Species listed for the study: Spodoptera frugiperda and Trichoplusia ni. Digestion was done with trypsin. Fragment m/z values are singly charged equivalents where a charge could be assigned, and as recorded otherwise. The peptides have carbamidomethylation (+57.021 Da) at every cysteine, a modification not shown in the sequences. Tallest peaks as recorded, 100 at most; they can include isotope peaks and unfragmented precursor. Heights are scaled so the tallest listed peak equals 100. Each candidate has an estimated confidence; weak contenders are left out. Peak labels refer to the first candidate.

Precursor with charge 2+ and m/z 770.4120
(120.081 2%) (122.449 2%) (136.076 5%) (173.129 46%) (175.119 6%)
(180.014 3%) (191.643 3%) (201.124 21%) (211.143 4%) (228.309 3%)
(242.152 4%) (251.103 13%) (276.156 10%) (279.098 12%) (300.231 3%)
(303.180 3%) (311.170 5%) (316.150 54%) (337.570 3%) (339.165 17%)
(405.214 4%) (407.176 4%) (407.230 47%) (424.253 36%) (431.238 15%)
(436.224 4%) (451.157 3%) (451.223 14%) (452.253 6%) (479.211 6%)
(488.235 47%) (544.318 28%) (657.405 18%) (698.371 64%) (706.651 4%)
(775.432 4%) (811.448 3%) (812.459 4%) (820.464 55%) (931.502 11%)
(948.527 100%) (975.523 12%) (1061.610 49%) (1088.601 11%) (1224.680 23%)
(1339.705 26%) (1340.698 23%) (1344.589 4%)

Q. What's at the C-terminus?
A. Arginine (R).

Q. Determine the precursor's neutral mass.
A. 1538.809 Da, from (m/z − 1.00728) × 2.

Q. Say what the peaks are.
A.
* 175.119 = y1+ +R
* 303.180 = y2+ +Q
* 431.238 = y3+ +Q
* 544.318 = y4+ +L
* 657.405 = y5+ +L
* 820.464 = y6+ +Y
* 948.527 = y7+ +Q
* 1061.610 = y8+ +I
* 1224.680 = y9+ +Y
* 1339.705 = y10+ +D
* 201.124 = b2+ +SI
* 316.150 = b3+ +D
* 479.211 = b4+ +Y
* 931.502 = y7-NH3+
* 173.129 = a2+
* 451.223 = a4+
* 242.152 = int. IQ
* 251.103 = int. DY-CO
* 279.098 = int. DY
* 405.214 = int. YIQ
* 136.076 = imm Y
* 1340.698 = y10+ iso1

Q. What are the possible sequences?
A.
1. SIDYIQYLLQQR | 99%

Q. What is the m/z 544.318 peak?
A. m/z 544.318 is due to y4+, that is, the last 4 residues (LQQR), charge 1+.

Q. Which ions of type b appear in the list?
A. b2, b3 and b4.

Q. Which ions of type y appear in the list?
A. y1, y2, y3, y4, y5, y6, y7, y8, y9 and y10.